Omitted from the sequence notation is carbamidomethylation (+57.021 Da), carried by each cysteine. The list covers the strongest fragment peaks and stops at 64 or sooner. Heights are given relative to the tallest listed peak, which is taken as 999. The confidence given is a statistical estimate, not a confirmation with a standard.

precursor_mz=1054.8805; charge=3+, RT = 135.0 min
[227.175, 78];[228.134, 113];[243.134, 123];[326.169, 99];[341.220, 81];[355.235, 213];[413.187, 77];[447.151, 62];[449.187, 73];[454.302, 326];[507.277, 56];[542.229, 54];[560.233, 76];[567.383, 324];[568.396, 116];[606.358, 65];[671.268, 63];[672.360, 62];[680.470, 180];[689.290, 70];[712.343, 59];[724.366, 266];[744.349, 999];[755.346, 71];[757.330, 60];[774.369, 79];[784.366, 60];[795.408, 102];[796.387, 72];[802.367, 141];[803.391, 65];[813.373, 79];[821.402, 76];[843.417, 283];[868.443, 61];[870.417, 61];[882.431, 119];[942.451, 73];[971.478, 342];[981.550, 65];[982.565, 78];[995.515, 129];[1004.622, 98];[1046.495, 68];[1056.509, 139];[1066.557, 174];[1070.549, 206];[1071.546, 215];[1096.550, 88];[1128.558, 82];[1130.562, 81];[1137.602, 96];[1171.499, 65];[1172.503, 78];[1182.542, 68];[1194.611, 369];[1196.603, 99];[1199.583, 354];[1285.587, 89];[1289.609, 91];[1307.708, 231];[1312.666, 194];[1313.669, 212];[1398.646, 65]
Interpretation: LIQVLIGDEPEVGMENLLEVQVPEDVER, fairly confident
Mods: none
Chemical formula: C138H228N34O48S
Theoretical neutral mass: 3161.6166 Da
Error: +1.0 ppm
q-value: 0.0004
Measured neutral mass: 3161.620 Da
Stretches of unproven order: G7-E9, P10-L17, P23-R28
Peak assignments:
m/z 227.175: b2
m/z 228.134: int QV
m/z 243.134: int LE
m/z 326.169: int PEV
m/z 341.220: int IQV
m/z 355.235: b3
m/z 454.302: b4
m/z 567.383: b5
m/z 680.470: b6
m/z 744.349: y6
m/z 843.417: y7
m/z 971.478: y8
m/z 981.550: b9
m/z 1070.549: y9
m/z 1071.546: y9 isotope
m/z 1182.542: y10-17
m/z 1199.583: y10
m/z 1289.609: y23-18^2+
m/z 1312.666: y11
m/z 1313.669: y11 isotope

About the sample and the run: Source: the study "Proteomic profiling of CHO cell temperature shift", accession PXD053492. Sample species: Cricetulus griseus. The sample: strain: CHO-K1 (monoclonal antibody producing); material: cells; medium: SFM-II; treatment: 37 °C (no shift). Digest: trypsin. Instrument used: Orbitrap Eclipse. Fragmentation used: HCD.